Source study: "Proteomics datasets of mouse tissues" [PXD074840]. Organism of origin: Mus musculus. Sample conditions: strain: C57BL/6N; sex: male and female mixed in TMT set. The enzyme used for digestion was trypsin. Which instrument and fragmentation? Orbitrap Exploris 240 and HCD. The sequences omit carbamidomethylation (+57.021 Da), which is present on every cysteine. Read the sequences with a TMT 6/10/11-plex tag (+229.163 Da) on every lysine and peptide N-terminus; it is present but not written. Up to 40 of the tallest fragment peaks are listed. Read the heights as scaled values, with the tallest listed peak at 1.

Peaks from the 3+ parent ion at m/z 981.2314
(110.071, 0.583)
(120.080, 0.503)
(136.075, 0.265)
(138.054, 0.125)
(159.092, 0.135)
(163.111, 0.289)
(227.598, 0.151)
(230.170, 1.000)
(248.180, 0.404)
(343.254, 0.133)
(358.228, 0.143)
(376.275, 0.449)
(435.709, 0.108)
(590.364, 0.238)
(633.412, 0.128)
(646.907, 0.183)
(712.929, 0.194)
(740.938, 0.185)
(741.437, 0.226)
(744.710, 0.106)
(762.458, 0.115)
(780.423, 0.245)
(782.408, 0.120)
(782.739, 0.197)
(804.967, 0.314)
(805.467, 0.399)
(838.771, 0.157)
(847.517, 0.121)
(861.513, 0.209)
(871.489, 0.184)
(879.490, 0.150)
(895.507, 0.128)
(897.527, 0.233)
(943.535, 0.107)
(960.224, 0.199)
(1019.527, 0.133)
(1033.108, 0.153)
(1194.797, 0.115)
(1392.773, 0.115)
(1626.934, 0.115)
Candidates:
1) QFFQVPLNIPKDFFGETVK (0.90)
Mods: only the fixed ones; Explained intensity: 29%; Backbone bonds with an ion: 5 of 18; Precursor neutral mass: 2940.672 Da; Order not shown by the fragments: F2-Q4, P6-F14, G15-V18
Peak annotations: 376.28 y1, 762.46 y5, 358.23 b1, 780.42 b4, 879.49 b5, 120.08 imm. F, 230.17 cleaved tag